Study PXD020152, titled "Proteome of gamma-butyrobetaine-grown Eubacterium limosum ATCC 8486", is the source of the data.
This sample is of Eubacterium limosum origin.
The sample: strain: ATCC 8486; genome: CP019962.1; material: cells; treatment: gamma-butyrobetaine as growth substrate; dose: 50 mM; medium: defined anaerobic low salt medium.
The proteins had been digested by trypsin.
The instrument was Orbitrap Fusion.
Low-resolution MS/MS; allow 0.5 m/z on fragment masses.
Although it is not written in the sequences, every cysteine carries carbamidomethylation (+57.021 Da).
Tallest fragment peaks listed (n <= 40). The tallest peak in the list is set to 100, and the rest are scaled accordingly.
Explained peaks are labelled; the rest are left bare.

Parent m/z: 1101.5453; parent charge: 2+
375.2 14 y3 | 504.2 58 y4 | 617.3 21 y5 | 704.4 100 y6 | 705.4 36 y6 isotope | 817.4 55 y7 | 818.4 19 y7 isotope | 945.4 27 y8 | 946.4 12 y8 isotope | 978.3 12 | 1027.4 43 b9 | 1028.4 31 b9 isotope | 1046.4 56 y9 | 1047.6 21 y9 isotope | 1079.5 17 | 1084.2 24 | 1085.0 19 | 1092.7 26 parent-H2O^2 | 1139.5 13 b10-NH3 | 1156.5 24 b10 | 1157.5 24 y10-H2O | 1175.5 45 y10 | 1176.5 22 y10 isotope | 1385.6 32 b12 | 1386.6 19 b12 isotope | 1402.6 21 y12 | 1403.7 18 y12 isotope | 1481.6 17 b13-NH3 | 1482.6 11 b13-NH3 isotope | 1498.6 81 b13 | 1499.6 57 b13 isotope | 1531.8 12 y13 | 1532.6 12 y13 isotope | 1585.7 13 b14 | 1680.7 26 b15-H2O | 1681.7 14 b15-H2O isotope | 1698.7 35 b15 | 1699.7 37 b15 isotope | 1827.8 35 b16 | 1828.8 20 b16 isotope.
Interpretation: DIVEDVENLETQISLEEAR (very high, 99%)
Modifications: none | Formula: C92H152N24O38 | Error: +2.8 ppm | Matched intensity: 94% | Backbone bonds with an ion: 10 of 18 | Taxon: Eubacterium limosum | Order not shown by the fragments: D1-V6, N8-L9, E17-R19